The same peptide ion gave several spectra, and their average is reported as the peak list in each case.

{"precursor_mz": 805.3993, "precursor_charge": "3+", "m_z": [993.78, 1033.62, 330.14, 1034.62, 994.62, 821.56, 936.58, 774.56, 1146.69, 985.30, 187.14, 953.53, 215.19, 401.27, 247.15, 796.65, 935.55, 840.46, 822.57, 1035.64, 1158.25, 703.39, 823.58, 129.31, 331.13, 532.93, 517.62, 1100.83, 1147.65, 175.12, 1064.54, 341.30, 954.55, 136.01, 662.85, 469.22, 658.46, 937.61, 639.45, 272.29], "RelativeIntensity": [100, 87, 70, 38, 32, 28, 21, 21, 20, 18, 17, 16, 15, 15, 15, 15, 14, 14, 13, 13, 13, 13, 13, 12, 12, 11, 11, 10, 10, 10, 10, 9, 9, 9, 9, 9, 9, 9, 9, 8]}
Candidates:
1. VDDVPNEQENKLPDYLELQR (0.99)
Chemical formula: C104H164N28O38; Matched intensity: 67%; Cleavages seen: 11 of 19
Fragment annotation: y16++ = 993.78, y8 = 1033.62, b3 = 330.14, y8 isotope = 1034.62, y6 = 821.56, y7 = 936.58, y9 = 1146.69, a2 = 187.14, b2 = 215.19, a4 = 401.27, b16++ = 935.55, y6 isotope = 822.57, y19++ = 1158.25, y8++ = 517.62, y18++ = 1100.83, y9 isotope = 1147.65, y1 = 175.12, imm Y = 136.01, y16+++ = 662.85, y5 = 658.46, y7 isotope = 937.61

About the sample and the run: The sample originates from Zea mays. The method of fragmentation was HCD. MS2 resolution: low (0.5 m/z tolerance).